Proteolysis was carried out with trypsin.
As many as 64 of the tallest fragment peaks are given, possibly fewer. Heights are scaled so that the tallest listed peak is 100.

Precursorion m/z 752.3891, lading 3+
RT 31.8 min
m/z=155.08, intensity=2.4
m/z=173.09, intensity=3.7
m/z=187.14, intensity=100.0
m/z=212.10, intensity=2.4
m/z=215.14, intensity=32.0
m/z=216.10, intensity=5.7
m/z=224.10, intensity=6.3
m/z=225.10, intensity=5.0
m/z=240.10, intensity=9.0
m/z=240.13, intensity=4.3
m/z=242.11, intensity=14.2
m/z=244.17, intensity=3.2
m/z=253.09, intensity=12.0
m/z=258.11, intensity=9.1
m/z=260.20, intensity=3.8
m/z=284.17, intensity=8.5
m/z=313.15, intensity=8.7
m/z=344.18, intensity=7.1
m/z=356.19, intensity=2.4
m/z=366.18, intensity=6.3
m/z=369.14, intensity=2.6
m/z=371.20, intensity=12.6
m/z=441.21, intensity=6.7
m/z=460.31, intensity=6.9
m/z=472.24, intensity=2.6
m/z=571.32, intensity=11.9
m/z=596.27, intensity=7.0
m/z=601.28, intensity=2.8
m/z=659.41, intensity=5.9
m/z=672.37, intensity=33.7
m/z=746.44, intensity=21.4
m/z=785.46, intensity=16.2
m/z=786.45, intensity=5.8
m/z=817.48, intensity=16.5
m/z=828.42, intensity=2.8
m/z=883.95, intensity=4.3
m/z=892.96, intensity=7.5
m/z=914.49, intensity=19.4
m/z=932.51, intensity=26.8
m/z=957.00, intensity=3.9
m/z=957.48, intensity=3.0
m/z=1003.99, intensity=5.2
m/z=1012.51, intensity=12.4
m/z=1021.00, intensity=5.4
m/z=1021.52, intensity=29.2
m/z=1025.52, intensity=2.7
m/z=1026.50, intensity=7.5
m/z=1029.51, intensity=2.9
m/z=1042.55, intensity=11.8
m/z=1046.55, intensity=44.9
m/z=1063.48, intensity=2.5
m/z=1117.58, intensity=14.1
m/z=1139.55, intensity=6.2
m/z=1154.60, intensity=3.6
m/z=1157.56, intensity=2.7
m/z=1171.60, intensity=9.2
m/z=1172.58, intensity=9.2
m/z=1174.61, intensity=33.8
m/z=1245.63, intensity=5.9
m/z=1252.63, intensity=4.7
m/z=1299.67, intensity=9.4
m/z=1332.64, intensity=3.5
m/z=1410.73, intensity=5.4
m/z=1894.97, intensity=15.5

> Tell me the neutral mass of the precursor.
First m/z − 1.00728, then × 3: 2254.145 Da.

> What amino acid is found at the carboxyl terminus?
Lysine, K.

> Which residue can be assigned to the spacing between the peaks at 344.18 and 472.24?
The peaks are 128.06 apart, matching glutamine (Q) with residue mass 128.06.

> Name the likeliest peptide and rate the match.
TLEQENLQKEQEITSLSHK
Assignment confidence: almost certain, 99%
Other possibilities: none close

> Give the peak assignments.
187.14 (a2), 215.14 (b2), 225.10 (internal SH), 240.10 (internal EQ-H2O), 258.11 (internal EQ), 284.17 (y2), 344.18 (b3), 356.19 (internal NLQ), 371.20 (y3), 472.24 (b4), 571.32 (y5), 601.28 (b5), 672.37 (y6), 785.46 (y7), 883.95 (y15-NH3^2), 914.49 (y8), 1012.51 (y17-NH3^2), 1021.00 (y17^2), 1025.52 (y9-NH3), 1042.55 (y9), 1171.60 (y10), 1299.67 (y11), 1410.73 (y12-NH3), 1894.97 (y16-NH3)

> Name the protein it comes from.
Tropomyosin (SMACR_07536, A0A8S9A0W7), residues 31 to 49.

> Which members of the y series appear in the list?
y2, y3, y5, y6, y7, y8, y9, y10, y11 and y17.